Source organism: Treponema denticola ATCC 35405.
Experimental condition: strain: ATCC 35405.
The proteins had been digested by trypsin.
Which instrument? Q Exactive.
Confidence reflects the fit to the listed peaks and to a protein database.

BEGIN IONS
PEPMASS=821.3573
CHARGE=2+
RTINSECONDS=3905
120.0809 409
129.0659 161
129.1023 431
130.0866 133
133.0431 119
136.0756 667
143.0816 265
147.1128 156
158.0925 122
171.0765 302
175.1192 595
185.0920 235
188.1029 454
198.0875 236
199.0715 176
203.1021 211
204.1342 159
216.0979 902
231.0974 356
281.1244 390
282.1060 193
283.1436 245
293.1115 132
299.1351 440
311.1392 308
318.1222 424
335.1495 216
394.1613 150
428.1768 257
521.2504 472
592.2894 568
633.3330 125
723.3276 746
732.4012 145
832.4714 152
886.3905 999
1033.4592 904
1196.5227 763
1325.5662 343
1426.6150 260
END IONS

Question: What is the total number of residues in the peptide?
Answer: It has 13 residues.

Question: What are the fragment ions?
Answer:
- 175.1192: y1
- 335.1495: y2
- 521.2504: y4
- 592.2894: y5
- 723.3276: y6
- 886.3905: y7
- 1033.4592: y8
- 1196.5227: y9
- 1325.5662: y10
- 1426.6150: y11
- 216.0979: b2
- 158.0925: y1-NH3
- 318.1222: y2-NH3
- 198.0875: b2-H2O
- 199.0715: b2-NH3
- 299.1351: b3-H2O
- 428.1768: b4-H2O
- 188.1029: a2
- 185.0920: internal-TT-H2O
- 203.1021: internal-TT
- 231.0974: internal-TE
- 283.1436: internal-YF-CO
- 293.1115: internal-EY
- 311.1392: internal-YF
- 394.1613: internal-TEY
- 120.0809: immonium F
- 133.0431: immonium C(cam)
- 136.0756: immonium Y

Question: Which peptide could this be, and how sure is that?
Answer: NTTEYFYMASVC[Carbamidomethyl]R - 99%